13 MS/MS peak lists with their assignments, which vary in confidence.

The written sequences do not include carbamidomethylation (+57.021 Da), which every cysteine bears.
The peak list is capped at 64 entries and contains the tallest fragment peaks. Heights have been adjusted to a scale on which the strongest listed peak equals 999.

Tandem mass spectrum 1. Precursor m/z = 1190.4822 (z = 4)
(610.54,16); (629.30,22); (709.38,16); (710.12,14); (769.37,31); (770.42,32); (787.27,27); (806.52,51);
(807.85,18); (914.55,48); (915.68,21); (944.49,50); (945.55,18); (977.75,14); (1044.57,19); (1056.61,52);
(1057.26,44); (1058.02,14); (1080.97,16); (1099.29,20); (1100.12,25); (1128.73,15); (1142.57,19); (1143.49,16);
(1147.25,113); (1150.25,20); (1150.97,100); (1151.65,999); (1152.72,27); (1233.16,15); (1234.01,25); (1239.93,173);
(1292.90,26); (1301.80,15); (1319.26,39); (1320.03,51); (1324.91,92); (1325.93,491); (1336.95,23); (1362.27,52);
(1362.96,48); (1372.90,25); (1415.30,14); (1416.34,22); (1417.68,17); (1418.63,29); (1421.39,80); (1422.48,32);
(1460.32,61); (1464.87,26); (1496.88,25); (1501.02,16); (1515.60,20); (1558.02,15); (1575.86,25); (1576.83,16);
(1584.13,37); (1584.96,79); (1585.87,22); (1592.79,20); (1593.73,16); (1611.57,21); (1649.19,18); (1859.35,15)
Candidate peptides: unassigned
Precursor neutral mass: 4757.900 Da

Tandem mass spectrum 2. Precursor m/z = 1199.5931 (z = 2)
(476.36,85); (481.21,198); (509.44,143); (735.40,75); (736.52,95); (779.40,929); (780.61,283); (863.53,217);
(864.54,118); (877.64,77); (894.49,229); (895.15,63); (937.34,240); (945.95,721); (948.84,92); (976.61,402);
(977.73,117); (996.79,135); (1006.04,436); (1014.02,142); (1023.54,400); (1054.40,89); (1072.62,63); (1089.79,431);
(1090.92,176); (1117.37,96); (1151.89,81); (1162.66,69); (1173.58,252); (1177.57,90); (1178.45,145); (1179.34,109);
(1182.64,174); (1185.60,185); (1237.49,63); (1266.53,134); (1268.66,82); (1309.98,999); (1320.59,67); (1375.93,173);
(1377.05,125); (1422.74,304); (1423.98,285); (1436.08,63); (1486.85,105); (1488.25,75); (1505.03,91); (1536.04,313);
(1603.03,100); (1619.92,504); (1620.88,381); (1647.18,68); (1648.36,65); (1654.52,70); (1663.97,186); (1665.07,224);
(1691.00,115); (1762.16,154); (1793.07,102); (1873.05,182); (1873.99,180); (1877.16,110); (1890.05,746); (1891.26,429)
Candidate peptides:
1. [-17.0265]-QLFHPEQLITGKEDAANNYAR	0.99
PTMs: ammonia loss on the N-terminus
Error: +0.1 ppm
Intensity explained: 59%
Cleavages seen: 11 of 20
Precursor neutral mass: 2397.172 Da
Residues the ladder does not order: Q1-F3, T10-K12, A16-R21
Assignments:
(476.36,85) <?>; (481.21,198) <?>; (509.44,143) <b4>; (735.40,75) <b6>; (736.52,95) <?>; (779.40,929) <y7>; (780.61,283) <?>; (863.53,217) <b7>;
(864.54,118) <b7+i>; (877.64,77) <y8-17>; (894.49,229) <y8>; (895.15,63) <?>; (937.34,240) <?>; (945.95,721) <y17^2>; (948.84,92) <?>; (976.61,402) <b8>;
(977.73,117) <b8+i>; (996.79,135) <?>; (1006.04,436) <?>; (1014.02,142) <y18^2>; (1023.54,400) <y9>; (1054.40,89) <?>; (1072.62,63) <b9-17>; (1089.79,431) <b9>;
(1090.92,176) <b9+i>; (1117.37,96) <?>; (1151.89,81) <?>; (1162.66,69) <a10>; (1173.58,252) <?>; (1177.57,90) <?>; (1178.45,145) <?>; (1179.34,109) <?>;
(1182.64,174) <?>; (1185.60,185) <?>; (1237.49,63) <?>; (1266.53,134) <?>; (1268.66,82) <?>; (1309.98,999) <?>; (1320.59,67) <?>; (1375.93,173) <b12>;
(1377.05,125) <b12+i>; (1422.74,304) <y13>; (1423.98,285) <?>; (1436.08,63) <?>; (1486.85,105) <b13-18>; (1488.25,75) <?>; (1505.03,91) <b13>; (1536.04,313) <y14>;
(1603.03,100) <?>; (1619.92,504) <b14>; (1620.88,381) <b14+i>; (1647.18,68) <?>; (1648.36,65) <?>; (1654.52,70) <?>; (1663.97,186) <y15>; (1665.07,224) <y15+i>;
(1691.00,115) <b15>; (1762.16,154) <?>; (1793.07,102) <y16>; (1873.05,182) <y17-17>; (1873.99,180) <y17-17+i>; (1877.16,110) <?>; (1890.05,746) <y17>; (1891.26,429) <?>

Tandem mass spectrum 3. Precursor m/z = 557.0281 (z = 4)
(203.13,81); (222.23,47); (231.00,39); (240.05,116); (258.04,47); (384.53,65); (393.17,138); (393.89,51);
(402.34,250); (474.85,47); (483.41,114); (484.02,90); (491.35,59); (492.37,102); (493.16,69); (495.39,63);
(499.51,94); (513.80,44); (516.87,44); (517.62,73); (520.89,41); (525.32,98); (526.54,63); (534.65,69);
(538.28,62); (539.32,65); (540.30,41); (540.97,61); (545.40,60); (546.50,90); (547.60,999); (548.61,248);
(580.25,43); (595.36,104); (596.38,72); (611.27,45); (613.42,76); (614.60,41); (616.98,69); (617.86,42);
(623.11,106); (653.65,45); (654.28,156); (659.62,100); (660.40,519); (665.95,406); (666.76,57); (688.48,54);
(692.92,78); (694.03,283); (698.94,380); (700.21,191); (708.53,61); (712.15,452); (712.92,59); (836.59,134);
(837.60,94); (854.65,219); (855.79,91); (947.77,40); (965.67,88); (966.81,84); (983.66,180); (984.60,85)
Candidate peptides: not identified
Precursor neutral mass: 2224.083 Da

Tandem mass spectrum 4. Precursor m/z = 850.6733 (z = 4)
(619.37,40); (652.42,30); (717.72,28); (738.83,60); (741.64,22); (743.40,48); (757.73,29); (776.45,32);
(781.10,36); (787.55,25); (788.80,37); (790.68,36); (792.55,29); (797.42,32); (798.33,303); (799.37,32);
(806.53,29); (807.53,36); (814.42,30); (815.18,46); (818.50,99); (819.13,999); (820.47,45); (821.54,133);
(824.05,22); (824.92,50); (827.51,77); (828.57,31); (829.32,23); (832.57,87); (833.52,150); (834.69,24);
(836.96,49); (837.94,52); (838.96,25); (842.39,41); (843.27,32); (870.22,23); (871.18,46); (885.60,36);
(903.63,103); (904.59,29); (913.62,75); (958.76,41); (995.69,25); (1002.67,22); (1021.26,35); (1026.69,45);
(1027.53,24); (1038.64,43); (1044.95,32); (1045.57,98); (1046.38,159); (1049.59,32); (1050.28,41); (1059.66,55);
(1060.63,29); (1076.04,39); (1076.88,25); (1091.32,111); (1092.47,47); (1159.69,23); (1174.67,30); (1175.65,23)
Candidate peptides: no reliable match
Precursor neutral mass: 3398.664 Da

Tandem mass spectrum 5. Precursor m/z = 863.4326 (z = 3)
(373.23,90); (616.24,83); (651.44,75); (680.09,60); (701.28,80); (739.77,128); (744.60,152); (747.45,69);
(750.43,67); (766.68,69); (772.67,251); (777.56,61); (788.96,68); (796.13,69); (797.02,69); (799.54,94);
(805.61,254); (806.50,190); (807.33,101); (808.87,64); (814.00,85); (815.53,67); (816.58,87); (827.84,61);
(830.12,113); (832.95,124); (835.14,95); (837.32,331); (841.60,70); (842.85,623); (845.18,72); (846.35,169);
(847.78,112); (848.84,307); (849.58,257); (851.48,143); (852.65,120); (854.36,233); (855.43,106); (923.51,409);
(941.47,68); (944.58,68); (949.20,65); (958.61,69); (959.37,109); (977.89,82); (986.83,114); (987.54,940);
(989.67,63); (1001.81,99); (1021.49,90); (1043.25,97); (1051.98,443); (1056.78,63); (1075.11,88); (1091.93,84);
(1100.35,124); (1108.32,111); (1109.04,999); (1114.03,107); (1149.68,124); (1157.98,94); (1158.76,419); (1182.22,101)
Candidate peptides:
1. [+42.0106]-MVVNEGADGGQ[+0.9840]SVYHIHLHVLGGR	0.80
2. [+42.0106]-MVVNEGADGGQSVYHIHLHVLGGR picked at isotope +1	0.05
Deamidation and a 13C precursor both add about 1 Da.
Organism: Mus musculus
Precursor neutral mass: 2587.276 Da
Assignments (first sequence):
(373.23,90) <?>; (616.24,83) <y17^3>; (651.44,75) <?>; (680.09,60) <?>; (701.28,80) <y12^2>; (739.77,128) <?>; (744.60,152) <y13^2>; (747.45,69) <?>;
(750.43,67) <?>; (766.68,69) <?>; (772.67,251) <?>; (777.56,61) <?>; (788.96,68) <?>; (796.13,69) <?>; (797.02,69) <?>; (799.54,94) <?>;
(805.61,254) <?>; (806.50,190) <?>; (807.33,101) <?>; (808.87,64) <y14^2>; (814.00,85) <?>; (815.53,67) <?>; (816.58,87) <?>; (827.84,61) <?>;
(830.12,113) <?>; (832.95,124) <?>; (835.14,95) <?>; (837.32,331) <y15^2>; (841.60,70) <?>; (842.85,623) <?>; (845.18,72) <?>; (846.35,169) <?>;
(847.78,112) <?>; (848.84,307) <?>; (849.58,257) <?>; (851.48,143) <?>; (852.65,120) <?>; (854.36,233) <?>; (855.43,106) <?>; (923.51,409) <y17^2>;
(941.47,68) <?>; (944.58,68) <?>; (949.20,65) <?>; (958.61,69) <?>; (959.37,109) <y18^2>; (977.89,82) <?>; (986.83,114) <?>; (987.54,940) <y19^2>;
(989.67,63) <?>; (1001.81,99) <y9>; (1021.49,90) <?>; (1043.25,97) <?>; (1051.98,443) <y20^2>; (1056.78,63) <?>; (1075.11,88) <?>; (1091.93,84) <?>;
(1100.35,124) <?>; (1108.32,111) <?>; (1109.04,999) <y21^2>; (1114.03,107) <?>; (1149.68,124) <?>; (1157.98,94) <?>; (1158.76,419) <y22^2>; (1182.22,101) <?>

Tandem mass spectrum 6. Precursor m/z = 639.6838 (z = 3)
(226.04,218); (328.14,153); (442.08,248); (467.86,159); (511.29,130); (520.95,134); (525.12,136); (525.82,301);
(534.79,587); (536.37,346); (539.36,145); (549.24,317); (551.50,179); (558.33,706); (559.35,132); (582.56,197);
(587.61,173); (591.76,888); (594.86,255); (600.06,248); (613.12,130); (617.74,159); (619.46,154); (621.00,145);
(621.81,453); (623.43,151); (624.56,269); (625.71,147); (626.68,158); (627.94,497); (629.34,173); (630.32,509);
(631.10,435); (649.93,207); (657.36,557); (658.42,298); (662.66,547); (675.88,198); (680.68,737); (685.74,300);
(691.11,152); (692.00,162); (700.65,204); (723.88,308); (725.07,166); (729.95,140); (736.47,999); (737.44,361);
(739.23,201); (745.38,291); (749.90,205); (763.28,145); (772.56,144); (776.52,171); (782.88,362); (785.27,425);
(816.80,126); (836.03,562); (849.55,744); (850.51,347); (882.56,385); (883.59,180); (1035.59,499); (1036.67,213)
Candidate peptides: no peptide assigned
Precursor neutral mass: 1916.030 Da

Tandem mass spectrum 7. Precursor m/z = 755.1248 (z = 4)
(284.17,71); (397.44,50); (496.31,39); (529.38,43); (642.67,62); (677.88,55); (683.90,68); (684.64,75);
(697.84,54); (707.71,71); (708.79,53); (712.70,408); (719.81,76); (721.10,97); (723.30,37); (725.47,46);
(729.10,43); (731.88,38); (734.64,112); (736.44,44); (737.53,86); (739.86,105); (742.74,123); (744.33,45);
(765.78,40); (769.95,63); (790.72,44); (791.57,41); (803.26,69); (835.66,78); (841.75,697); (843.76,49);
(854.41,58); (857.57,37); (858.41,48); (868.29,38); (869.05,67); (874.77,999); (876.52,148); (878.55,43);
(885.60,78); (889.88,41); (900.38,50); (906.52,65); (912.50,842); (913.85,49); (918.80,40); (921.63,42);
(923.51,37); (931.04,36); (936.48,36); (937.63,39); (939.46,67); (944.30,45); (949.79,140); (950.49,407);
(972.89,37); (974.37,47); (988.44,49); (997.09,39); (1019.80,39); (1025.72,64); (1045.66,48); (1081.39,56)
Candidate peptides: unidentified
Precursor neutral mass: 3016.470 Da

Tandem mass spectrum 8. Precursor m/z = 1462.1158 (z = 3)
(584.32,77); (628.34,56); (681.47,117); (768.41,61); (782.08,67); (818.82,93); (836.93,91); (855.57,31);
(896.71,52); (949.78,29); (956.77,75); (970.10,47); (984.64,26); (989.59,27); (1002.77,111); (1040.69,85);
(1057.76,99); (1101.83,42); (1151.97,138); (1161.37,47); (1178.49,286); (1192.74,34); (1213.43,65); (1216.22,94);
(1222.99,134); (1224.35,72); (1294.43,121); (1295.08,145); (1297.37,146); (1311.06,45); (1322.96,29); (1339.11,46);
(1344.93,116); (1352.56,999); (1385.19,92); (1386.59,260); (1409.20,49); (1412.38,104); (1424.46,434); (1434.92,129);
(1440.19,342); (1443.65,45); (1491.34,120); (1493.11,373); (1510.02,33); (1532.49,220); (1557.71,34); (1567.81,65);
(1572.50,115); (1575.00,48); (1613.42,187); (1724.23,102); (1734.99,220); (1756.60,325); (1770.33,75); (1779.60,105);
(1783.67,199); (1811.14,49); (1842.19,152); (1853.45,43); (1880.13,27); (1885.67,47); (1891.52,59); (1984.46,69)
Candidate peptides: no peptide assigned
Precursor neutral mass: 4383.326 Da

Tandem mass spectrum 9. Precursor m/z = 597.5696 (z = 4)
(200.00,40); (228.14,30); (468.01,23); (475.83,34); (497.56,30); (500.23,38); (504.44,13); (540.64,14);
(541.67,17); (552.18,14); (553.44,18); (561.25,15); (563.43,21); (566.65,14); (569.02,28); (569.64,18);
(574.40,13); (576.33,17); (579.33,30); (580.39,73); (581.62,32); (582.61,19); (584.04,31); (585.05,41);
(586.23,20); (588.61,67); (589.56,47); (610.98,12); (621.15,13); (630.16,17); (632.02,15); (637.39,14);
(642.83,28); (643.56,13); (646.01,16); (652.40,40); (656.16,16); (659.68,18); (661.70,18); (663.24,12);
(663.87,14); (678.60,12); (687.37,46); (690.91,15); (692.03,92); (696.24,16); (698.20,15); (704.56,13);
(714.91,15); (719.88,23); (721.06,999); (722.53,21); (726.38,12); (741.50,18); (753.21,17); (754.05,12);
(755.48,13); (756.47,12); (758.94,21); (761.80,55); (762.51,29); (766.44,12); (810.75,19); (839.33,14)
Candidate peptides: no reliable match
Precursor neutral mass: 2386.249 Da

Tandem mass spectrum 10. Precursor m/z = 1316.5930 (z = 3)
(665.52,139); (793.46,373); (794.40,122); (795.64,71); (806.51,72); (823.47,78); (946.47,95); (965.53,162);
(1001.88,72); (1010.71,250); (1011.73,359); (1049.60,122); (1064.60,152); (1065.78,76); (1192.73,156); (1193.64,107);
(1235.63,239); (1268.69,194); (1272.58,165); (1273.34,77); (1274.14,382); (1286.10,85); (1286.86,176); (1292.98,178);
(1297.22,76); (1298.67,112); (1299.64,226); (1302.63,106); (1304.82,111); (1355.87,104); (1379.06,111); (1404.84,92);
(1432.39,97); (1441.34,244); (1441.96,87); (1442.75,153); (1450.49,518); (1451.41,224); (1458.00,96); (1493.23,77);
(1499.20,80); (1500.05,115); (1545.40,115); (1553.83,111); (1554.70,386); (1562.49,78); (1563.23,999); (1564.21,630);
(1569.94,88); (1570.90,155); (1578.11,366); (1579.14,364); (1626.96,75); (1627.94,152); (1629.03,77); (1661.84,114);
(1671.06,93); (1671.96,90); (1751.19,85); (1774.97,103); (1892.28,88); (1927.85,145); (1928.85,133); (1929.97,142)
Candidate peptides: not identified
Precursor neutral mass: 3946.757 Da

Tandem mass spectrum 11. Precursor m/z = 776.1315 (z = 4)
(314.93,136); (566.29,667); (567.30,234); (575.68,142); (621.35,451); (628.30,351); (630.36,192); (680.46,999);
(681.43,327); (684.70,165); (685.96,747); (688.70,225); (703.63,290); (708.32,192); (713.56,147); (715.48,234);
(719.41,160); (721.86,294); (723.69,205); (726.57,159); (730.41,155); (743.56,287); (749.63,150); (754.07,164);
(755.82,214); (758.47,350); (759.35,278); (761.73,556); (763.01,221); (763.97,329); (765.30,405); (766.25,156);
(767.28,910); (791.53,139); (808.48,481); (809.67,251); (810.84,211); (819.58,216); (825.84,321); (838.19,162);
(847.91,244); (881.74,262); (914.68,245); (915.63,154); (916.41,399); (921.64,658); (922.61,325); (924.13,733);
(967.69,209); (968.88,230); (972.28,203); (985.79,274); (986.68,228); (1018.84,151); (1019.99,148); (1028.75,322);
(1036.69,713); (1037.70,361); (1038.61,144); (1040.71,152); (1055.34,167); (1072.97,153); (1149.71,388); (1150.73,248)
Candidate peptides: unassigned
Precursor neutral mass: 3100.497 Da

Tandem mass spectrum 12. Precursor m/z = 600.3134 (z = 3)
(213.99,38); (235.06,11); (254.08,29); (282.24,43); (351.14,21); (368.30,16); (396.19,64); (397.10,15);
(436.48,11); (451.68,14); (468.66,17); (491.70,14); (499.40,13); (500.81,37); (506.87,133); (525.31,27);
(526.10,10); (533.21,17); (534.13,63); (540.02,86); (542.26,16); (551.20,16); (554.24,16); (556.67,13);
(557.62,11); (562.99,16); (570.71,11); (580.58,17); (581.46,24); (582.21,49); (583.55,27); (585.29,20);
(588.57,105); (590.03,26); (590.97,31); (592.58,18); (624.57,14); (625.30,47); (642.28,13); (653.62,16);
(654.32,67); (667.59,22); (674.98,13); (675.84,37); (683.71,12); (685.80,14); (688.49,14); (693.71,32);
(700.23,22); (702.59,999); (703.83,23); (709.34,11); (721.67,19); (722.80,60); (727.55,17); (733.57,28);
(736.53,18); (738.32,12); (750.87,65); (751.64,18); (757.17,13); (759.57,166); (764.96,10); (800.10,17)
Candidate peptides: no peptide assigned
Precursor neutral mass: 1797.918 Da

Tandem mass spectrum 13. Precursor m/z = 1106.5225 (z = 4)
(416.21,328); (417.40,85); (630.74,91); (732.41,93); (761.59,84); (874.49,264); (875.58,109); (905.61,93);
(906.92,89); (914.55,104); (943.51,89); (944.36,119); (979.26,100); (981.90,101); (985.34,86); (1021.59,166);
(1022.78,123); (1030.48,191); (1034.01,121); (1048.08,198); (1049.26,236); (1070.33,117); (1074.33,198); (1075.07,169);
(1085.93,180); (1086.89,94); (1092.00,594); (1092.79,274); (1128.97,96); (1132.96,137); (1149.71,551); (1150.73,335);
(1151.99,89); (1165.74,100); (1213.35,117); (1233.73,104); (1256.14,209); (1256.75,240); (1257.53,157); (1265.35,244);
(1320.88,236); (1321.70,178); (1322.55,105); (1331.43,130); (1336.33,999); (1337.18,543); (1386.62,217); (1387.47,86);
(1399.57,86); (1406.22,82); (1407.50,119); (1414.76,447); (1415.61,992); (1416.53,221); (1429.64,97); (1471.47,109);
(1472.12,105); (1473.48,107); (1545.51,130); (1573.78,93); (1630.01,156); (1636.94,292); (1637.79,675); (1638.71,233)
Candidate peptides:
1. FRCPEALFQPSFLGMESCGIHETTFNSIMKCDVDIRK picked at isotope +2	0.80
2. FRCPEALFQPSFLGMESCGIHETTFN[+0.9840]SIMKCDVDIRK picked at isotope +1	0.15
Deamidation and a 13C precursor both add about 1 Da.
Precursor neutral mass: 4422.061 Da (M+2 peak)
Assignments (first sequence):
(416.21,328) <y3>; (417.40,85) <y3+i>; (630.74,91) <?>; (732.41,93) <?>; (761.59,84) <?>; (874.49,264) <b7>; (875.58,109) <b7+i>; (905.61,93) <y7>;
(906.92,89) <?>; (914.55,104) <y15^2>; (943.51,89) <?>; (944.36,119) <?>; (979.26,100) <y16^2>; (981.90,101) <?>; (985.34,86) <?>; (1021.59,166) <b8>;
(1022.78,123) <b8+i>; (1030.48,191) <y26^3>; (1034.01,121) <?>; (1048.08,198) <?>; (1049.26,236) <?>; (1070.33,117) <?>; (1074.33,198) <?>; (1075.07,169) <?>;
(1085.93,180) <?>; (1086.89,94) <?>; (1092.00,594) <y28^3>; (1092.79,274) <?>; (1128.97,96) <?>; (1132.96,137) <y19^2>; (1149.71,551) <b9>; (1150.73,335) <b9+i>;
(1151.99,89) <?>; (1165.74,100) <?>; (1213.35,117) <?>; (1233.73,104) <?>; (1256.14,209) <y21^2>; (1256.75,240) <?>; (1257.53,157) <?>; (1265.35,244) <?>;
(1320.88,236) <y22^2>; (1321.70,178) <?>; (1322.55,105) <?>; (1331.43,130) <?>; (1336.33,999) <b34^3>; (1337.18,543) <?>; (1386.62,217) <y23^2>; (1387.47,86) <?>;
(1399.57,86) <?>; (1406.22,82) <?>; (1407.50,119) <?>; (1414.76,447) <y24^2>; (1415.61,992) <?>; (1416.53,221) <?>; (1429.64,97) <?>; (1471.47,109) <y25^2>;
(1472.12,105) <b25^2>; (1473.48,107) <?>; (1545.51,130) <?>; (1573.78,93) <?>; (1630.01,156) <?>; (1636.94,292) <y28^2>; (1637.79,675) <?>; (1638.71,233) <?>

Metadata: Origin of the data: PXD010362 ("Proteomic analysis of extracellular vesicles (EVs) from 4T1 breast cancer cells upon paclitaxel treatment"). The sample was obtained from Mus musculus. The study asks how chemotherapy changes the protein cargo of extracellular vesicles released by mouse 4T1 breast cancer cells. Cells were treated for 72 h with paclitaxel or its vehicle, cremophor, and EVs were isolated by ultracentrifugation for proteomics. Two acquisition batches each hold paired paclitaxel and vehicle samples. Which instrument? LTQ Orbitrap Elite. Fragment m/z values are accurate only to about 0.5.